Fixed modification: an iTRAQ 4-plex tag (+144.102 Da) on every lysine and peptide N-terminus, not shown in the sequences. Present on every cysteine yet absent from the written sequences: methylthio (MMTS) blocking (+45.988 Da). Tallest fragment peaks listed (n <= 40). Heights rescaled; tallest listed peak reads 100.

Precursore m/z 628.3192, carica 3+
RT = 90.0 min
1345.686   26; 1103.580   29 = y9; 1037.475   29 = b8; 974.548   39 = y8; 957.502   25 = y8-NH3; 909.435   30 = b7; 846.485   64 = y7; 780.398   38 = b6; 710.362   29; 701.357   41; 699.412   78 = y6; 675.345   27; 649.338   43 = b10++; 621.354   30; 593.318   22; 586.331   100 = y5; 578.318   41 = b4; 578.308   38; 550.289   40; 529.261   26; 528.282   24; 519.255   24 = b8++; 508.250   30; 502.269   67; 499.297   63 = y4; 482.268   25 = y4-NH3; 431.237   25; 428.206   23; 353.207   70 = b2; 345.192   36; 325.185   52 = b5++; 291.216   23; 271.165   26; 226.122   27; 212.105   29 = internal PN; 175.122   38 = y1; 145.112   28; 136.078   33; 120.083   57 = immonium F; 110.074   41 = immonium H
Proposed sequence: AHPQAMEQFLSPNLR, near certain, 99%
Error: -15.0 ppm
Cleavages seen: 10 of 14
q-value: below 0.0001
From protein: HPr(Ser) kinase/phosphatase (hprK, A0A2W1K2L3)
Position in protein: 72-86
Organism: Acidithiobacillus ferrooxidans
Precursor neutral mass: 1881.936 Da
Order not shown by the fragments: A1-H2, P3-Q4, P12-L14

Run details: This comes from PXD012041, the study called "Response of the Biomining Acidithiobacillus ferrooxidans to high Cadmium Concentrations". Species: Acidithiobacillus ferrooxidans ATCC 53993. Sample conditions: strain: ATCC 53993; material: cells; itraq mix: control (114), adapted to 100 mM CdSO4 (115), 60 min shock in 75 mM CdSO4 (116). The peptides come from proteins digested with trypsin. For these measurements the instrument was TripleTOF 5600.